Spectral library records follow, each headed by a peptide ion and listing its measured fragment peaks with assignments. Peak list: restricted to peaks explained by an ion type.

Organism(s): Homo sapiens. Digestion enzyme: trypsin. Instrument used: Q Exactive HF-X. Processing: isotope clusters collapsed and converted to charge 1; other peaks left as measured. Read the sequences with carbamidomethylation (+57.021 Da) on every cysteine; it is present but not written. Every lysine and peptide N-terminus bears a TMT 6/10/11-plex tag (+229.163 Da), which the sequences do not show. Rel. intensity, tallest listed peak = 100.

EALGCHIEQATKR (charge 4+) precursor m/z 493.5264
101.071	6	Q immonium
102.055	5	E immonium
110.072	100	H immonium
133.043	17	C(cam) immonium
158.093	5	y1-NH3
175.119	30	y1
230.171	72	intact tag
359.214	19	b1
402.256	7	a2
430.251	46	b2
543.336	22	b3
600.357	37	b4
732.393	23	a5
760.388	34	b5
832.521	16	y5
961.565	62	y6
1074.650	67	y7
1211.710	49	y8
Match probability: 99%

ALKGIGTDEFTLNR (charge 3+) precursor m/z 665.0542
102.055	8	E immonium
112.087	8	R-NH3 immonium
120.081	32	F immonium
175.120	40	y1
230.171	100	intact tag
272.136	14	y2-NH3
273.213	13	a1
301.208	24	b1
414.293	9	b2
414.790	10	b4++
650.364	13	y5
771.551	10	b3
779.407	27	y6
998.680	7	b6
1052.505	15	y9
1214.755	56	b8
1222.609	16	y11
1315.804	9	a9
1343.798	47	b9
1490.868	19	b10
1591.915	12	b11
Match probability: 99%

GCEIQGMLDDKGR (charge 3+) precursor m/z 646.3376
101.071	7	Q immonium
112.087	7	R-NH3 immonium
158.093	6	y1-NH3
175.119	25	y1
230.171	100	intact tag
232.141	6	y2
447.223	7	b2
548.272	8	a3
576.266	26	b3
589.400	27	y3
689.351	10	b4
704.427	21	y4
874.431	10	b6
1120.600	7	y8
Match probability: 99%